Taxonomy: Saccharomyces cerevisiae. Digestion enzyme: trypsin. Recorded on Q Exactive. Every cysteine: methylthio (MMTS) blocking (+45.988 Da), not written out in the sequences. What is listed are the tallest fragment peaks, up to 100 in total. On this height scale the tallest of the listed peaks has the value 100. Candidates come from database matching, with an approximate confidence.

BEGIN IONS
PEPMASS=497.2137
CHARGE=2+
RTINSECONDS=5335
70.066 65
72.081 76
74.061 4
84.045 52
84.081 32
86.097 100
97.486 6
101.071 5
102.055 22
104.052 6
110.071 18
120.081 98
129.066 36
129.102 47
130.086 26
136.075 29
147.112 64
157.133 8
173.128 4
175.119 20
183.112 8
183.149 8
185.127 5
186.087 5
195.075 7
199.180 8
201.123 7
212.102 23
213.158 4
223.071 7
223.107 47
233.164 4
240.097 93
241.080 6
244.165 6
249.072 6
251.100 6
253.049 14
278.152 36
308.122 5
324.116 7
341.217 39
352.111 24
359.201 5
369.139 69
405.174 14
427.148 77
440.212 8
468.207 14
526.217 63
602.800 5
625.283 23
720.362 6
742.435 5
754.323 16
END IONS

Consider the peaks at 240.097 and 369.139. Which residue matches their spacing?
Gap of 129.042 observed, consistent with residue mass 129.043 for glutamate (E).

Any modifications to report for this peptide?
Yes. The peptide carries the following: cyclisation to pyroglutamate on the N-terminus.

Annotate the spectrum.
147.112 y_1; 278.152 y_2; 427.148 y_3; 526.217 y_4; 625.283 y_5; 754.323 y_6; 240.097 b_2; 369.139 b_3; 468.207 b_4; 129.102 y_1-H2O; 130.086 y_1-NH3; 223.071 b_2-NH3; 352.111 b_3-NH3; 84.045 a_1; 212.102 a_2; 440.212 a_4; 249.072 internal VC; 72.081 imm V; 84.081 imm K-NH3; 101.071 imm Q; 102.055 imm E; 104.052 imm M

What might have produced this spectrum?
[Gln->pyro-Glu]-QQEVVCMK
Conf.: confident, 99%